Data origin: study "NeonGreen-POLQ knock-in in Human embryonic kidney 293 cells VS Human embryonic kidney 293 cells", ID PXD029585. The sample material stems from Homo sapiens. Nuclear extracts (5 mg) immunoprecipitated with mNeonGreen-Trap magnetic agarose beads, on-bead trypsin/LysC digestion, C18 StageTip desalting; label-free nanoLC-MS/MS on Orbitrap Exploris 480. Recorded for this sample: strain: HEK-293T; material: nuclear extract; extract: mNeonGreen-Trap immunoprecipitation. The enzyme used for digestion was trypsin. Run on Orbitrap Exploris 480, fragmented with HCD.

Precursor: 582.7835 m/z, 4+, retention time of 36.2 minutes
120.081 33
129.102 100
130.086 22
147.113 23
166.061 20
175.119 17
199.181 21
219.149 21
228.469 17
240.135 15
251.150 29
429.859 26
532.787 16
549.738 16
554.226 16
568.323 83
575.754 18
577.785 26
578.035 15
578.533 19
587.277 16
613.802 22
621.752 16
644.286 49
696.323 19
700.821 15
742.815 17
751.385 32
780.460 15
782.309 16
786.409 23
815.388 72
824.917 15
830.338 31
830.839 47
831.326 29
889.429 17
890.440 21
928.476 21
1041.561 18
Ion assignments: {"147.113": "y1+ +K", "575.754": "y11++", "644.286": "y12++ +H", "429.859": "y12+++", "700.821": "y13++ +L", "587.277": "b5+", "815.388": "b7+ +LD", "928.476": "b8+ +I", "1041.561": "b9+ +L", "129.102": "y1-H2O+", "130.086": "y1-NH3+", "578.533": "p-NH3++++"}
Possible identities:
  ERETALDILHNENSDRGGSSK (90%)
Molecular formula: C93H154N32O38 | Precursor error: -2.3 ppm | From protein: Merlin (NF2, P35240) | Location: 553-573 | Protein's organism: Homo sapiens | Precursor neutral mass: 2327.105 Da | Residues whose order the peaks leave open: E1-A5, L6-D7, N11-S20